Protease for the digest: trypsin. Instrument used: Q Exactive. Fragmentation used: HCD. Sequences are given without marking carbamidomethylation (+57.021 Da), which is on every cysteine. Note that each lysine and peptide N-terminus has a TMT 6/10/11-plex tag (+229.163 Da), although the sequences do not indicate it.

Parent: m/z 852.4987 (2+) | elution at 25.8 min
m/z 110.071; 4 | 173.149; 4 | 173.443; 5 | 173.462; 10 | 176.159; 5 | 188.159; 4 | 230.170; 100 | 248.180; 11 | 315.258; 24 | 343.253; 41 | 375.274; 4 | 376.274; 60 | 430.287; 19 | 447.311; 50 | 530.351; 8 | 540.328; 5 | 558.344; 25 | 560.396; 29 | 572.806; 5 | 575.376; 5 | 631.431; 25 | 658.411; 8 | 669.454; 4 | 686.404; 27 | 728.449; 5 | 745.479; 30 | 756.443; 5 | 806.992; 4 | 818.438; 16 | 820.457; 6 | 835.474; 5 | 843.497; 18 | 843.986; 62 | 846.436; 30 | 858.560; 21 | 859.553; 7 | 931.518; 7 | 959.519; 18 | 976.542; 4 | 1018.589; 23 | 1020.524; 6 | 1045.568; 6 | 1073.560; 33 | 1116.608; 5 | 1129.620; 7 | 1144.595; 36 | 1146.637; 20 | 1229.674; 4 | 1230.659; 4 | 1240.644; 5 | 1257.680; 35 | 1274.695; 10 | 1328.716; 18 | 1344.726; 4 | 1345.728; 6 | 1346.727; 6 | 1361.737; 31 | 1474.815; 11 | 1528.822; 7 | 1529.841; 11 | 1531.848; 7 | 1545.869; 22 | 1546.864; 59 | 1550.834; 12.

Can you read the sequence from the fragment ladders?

Neutral precursor mass: 1702.983 Da, from m/z 852.4987 at charge 2+.

The y ladder begins at 19.018 (water plus a proton) and is read from the C-terminus:
y1 376.274: +357.256 = K(+229.16)
y2 447.311: +71.037 = A
y3 560.396: +113.085 = L/I
y4 631.431: +71.035 = A
y5 745.479: +114.048 = N
y6 858.560: +113.081 = L/I
y7 1018.589: +160.029 = C(+57.02)
y8 1146.637: +128.048 = Q
y9 1274.695: +128.058 = Q
y10 1361.737: +87.042 = S
Going from the last y ion to the whole peptide (MH+): 342.25 = L/I with the terminal +229.16

Starting from a proton (1.007), the b series reads from the N-terminus:
b1 343.253: +342.246 = L/I with the terminal +229.16
b2 430.287: +87.034 = S
b3 558.344: +128.057 = Q
b4 686.404: +128.060 = Q
b5 846.436: +160.032 = C(+57.02)
b6 959.519: +113.083 = L/I
b7 1073.560: +114.041 = N
b8 1144.595: +71.035 = A
b9 1257.680: +113.085 = L/I
b10 1328.716: +71.036 = A
Subtracting water and the last b ion from MH+: 357.26 = K(+229.16)

For the matched peptide, LSQQCLNALAK, the calculated mass is 1702.981 Da. Caveat: nothing in these steps tells L from I.

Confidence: confident, 99%
Assignments: [(376.274, "y1 +K"), (447.311, "y2 +A"), (560.396, "y3 +L"), (631.431, "y4 +A"), (745.479, "y5 +N"), (858.560, "y6 +L"), (1018.589, "y7 +C"), (1146.637, "y8 +Q"), (1274.695, "y9 +Q"), (1361.737, "y10 +S"), (343.253, "b1 +L"), (430.287, "b2 +S"), (558.344, "b3 +Q"), (686.404, "b4 +Q"), (846.436, "b5 +C"), (959.519, "b6 +L"), (1073.560, "b7 +N"), (1144.595, "b8 +A"), (1257.680, "b9 +L"), (1328.716, "b10 +A"), (728.449, "y5-NH3"), (1129.620, "y8-NH3"), (540.328, "b3-H2O"), (1240.644, "b9-NH3"), (315.258, "a1"), (530.351, "a3"), (658.411, "a4"), (818.438, "a5"), (931.518, "a6"), (1045.568, "a7"), (1116.608, "a8"), (843.497, "precursor-H2O++"), (843.986, "precursor-NH3++"), (230.170, "tag ion")]